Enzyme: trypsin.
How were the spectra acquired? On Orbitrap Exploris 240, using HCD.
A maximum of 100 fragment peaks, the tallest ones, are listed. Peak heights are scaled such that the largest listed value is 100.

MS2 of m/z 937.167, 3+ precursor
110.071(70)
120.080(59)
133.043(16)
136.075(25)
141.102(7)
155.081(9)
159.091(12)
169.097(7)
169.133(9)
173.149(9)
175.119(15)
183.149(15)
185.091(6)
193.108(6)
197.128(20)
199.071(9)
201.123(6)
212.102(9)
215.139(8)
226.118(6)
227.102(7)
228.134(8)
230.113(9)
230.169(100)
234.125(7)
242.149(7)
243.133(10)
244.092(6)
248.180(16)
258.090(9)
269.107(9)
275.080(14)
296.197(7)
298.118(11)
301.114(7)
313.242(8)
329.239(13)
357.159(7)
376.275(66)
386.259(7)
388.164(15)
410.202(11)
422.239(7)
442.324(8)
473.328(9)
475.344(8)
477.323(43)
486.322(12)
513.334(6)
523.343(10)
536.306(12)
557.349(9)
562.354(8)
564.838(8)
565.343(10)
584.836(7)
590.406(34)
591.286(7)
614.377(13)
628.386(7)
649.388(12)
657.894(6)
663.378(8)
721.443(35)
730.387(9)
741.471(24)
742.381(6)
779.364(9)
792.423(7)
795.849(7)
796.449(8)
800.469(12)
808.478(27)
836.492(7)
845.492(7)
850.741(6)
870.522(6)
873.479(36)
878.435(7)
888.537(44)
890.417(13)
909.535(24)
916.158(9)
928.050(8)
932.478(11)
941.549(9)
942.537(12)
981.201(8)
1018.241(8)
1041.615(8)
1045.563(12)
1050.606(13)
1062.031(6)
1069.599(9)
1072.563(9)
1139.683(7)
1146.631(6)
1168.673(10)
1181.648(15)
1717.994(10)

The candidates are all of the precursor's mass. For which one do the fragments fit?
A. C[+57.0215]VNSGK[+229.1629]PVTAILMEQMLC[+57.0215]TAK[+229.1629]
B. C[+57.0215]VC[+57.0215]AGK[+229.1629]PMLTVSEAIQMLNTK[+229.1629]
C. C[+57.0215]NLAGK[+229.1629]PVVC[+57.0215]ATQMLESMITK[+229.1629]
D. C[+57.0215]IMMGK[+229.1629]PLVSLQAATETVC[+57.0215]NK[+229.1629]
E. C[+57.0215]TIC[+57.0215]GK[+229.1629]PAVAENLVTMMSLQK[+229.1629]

C, which is C[+57.0215]NLAGK[+229.1629]PVVC[+57.0215]ATQMLESMITK[+229.1629]. Matched ions (b and y): 2 for A, 2 for B, 13 for C, 1 for D and 1 for E.

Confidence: 0.99
Assigned peaks: 133.043 [a(1)], 230.169 [tag ion], 242.149 [internal LAG], 275.080 [b(2)], 296.197 [internal PVV], 376.275 [y(1)], 388.164 [b(3)], 477.323 [y(2)], 486.322 [internal AGK[+229.1629]], 584.836 [b(9)^2], 590.406 [y(3)], 721.443 [y(4)], 742.381 [b(12)-NH3^2], 808.478 [y(5)], 873.479 [b(6)], 1050.606 [y(7)], 1069.599 [b(8)], 1168.673 [b(9)], 1181.648 [y(8)]